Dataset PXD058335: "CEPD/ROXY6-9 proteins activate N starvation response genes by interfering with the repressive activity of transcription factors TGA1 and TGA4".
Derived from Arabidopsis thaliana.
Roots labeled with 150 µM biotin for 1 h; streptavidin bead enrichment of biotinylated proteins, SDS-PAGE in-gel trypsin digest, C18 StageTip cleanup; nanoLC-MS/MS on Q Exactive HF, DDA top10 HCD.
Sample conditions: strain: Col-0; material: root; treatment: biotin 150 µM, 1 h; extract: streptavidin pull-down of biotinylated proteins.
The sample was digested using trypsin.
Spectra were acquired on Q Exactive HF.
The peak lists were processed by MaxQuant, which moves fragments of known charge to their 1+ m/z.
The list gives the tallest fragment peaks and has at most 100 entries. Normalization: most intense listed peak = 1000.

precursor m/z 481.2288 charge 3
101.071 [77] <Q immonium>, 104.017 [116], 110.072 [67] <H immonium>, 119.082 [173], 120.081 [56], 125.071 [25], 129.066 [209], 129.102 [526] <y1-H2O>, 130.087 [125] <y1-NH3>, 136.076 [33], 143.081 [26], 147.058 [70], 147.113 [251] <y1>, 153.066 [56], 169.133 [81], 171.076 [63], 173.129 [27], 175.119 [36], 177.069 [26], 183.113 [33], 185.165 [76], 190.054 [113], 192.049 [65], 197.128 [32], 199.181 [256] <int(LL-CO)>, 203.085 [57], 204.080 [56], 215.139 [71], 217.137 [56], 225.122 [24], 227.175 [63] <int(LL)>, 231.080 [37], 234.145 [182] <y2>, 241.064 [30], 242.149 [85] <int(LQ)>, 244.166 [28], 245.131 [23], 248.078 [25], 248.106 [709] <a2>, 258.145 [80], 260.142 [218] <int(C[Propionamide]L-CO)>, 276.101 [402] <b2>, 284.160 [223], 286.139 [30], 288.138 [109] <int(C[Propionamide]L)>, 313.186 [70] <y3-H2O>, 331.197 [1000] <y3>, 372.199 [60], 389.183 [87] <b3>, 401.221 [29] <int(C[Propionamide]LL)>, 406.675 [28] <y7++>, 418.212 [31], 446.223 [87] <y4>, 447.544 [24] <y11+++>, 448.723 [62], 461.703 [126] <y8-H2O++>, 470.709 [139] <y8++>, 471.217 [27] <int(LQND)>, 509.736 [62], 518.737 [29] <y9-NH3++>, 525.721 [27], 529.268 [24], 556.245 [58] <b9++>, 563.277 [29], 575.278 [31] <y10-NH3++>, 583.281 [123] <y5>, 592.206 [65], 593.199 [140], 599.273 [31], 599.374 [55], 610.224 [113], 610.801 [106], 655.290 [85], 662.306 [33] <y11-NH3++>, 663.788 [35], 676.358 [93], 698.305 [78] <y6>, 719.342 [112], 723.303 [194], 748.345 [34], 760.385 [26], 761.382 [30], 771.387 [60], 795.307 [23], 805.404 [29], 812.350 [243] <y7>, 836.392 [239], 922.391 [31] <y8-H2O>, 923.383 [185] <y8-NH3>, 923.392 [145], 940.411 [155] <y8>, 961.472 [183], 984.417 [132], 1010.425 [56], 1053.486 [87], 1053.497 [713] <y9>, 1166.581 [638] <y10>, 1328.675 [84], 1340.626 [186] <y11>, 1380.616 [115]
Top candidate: TC[Propionamide]LLQNDHDPSK
Reliability: very likely, 90%
Alternative assignments: -
Molecular formula: C59H96N18O22S; Intensity explained: 61%; Cleavages seen: 11 of 11; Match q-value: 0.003; Precursor neutral mass: 1440.665 Da; Order not fixed by the main ion series: none